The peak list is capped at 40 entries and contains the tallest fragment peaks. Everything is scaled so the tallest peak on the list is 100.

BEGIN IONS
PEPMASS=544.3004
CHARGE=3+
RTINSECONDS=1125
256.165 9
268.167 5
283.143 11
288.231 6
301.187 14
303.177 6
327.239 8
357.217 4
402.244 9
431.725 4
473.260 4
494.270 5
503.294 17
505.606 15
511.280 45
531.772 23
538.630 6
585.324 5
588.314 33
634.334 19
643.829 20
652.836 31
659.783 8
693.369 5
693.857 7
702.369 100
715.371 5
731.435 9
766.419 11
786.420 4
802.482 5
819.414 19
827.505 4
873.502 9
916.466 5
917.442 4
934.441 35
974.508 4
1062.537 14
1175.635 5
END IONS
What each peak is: 303.177 = y2 +QR; 402.244 = y3 +V; 503.294 = y4 +T; 634.334 = y5 +M; 819.414 = y7 +GQ; 934.441 = y8 +D; 1062.537 = y9 +K; 531.772 = y9++; 588.314 = y10++ +I; 652.836 = y11++ +E; 702.369 = y12++ +V; 766.419 = y13++ +K; 511.280 = y13+++; 327.239 = b3 +VKV; 643.829 = y11-H2O++; 693.369 = y12-H2O++; 693.857 = y12-NH3++; 538.630 = prec-NH3+++
Peptide call: VKVEIKDGQMTVQR
Est. probability: 99%
Intensity explained: 74%
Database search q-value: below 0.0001
Source protein: Large ribosomal subunit protein uL6 (rplF, Q1D760)
Taxon: Myxococcus xanthus
Precursor neutral mass: 1629.879 Da

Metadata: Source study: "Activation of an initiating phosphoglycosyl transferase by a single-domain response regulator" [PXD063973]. Biological source: Myxococcus xanthus DK 1622. Conditions of this sample: strain: DK1622 background; material: cells. Enzymatic digestion was performed using trypsin. How were the spectra acquired? On Orbitrap Exploris 480, using HCD.